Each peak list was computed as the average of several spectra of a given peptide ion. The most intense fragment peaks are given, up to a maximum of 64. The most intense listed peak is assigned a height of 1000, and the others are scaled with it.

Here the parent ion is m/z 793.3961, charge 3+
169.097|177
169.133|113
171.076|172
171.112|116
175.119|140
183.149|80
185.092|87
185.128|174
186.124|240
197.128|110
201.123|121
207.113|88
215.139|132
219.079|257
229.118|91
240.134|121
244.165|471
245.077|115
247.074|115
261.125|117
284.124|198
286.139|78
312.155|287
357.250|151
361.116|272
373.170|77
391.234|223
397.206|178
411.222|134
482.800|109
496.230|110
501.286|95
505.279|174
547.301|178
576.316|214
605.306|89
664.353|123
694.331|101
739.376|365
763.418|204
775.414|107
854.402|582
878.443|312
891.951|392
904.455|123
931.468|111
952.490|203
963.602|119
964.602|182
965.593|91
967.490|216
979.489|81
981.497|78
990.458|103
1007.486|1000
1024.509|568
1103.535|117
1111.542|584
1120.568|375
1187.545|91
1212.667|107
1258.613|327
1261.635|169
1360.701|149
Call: IAKM[Carbamidomethyl]YVDEIFSGLDYANFPK (favoured); alternatively IAK[Carbamidomethyl]MYVDEIFSGLDYANFPK (outside chance); alternatively [Carbamidomethyl]-IAKMYVDEIFSGLDYANFPK (outside chance)
The site of the modification is ambiguous.
Source protein: GTP cyclohydrolase 1 (folE, P0A6T5); Residues: 67-86; Organism: Escherichia coli
Fragment annotation for the first candidate:
| m/z | ion |
|---|---|
| 171.112 | internal GL |
| 185.128 | b2+ |
| 201.123 | internal LD-CO |
| 229.118 | internal LD |
| 244.165 | y2+ |
| 245.077 | internal DE |
| 286.139 | internal GLD |
| 373.170 | internal SGLD |
| 391.234 | y3+ |
| 501.286 | b4+ |
| 505.279 | y4+ |
| 576.316 | y5+ |
| 664.353 | b5+ |
| 739.376 | y6+ |
| 763.418 | b6+ |
| 854.402 | y7+ |
| 878.443 | b7+ |
| 967.490 | y8+ |
| 979.489 | a8+ |
| 990.458 | b8-NH3+ |
| 1007.486 | b8+ |
| 1024.509 | y9+ |
| 1103.535 | b9-NH3+ |
| 1111.542 | y10+ |
| 1120.568 | b9+ |
| 1258.613 | y11+ |

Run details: The sample under study is from Escherichia coli. Fragmentation: HCD.